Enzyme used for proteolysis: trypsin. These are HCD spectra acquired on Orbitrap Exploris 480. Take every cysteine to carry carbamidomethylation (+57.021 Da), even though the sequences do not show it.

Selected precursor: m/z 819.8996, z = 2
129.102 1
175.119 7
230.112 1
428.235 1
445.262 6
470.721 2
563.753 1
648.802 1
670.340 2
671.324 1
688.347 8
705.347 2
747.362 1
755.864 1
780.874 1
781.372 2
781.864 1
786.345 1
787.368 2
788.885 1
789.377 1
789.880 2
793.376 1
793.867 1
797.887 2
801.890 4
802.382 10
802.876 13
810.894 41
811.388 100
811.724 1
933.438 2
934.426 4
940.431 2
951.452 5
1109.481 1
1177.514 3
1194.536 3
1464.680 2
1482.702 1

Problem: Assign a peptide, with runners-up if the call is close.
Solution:
- QTLGLGEHDQDNRR - 99%

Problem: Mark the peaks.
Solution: 175.119: y1 +R; 445.262: y3 +NR; 688.347: y5 +QD; 940.431: y7 +HD; 470.721: y7 2+; 563.753: y9 2+ +GE; 648.802: y11 2+ +GL; 705.347: y12 2+ +L; 755.864: y13 2+ +T; 230.112: b2 +QT; 951.452: b9; 1194.536: b11 +QD; 1464.680: b13 +NR; 428.235: y3-NH3; 670.340: y5-H2O; 671.324: y5-NH3; 786.345: y6-NH3; 747.362: y13-NH3 2+; 933.438: b9-H2O; 934.426: b9-NH3; 1177.514: b11-NH3; 810.894: p-H2O 2+; 811.388: p-NH3 2+

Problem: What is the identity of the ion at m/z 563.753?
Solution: What appears at m/z 563.753 is y9 2+, namely the last 9 residues (GEHDQDNRR), charge 2+.

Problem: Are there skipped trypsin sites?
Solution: 1 missed, following R13.

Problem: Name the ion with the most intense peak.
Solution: The peak at m/z 811.388 is p-NH3 2+: the whole peptide after loss of ammonia.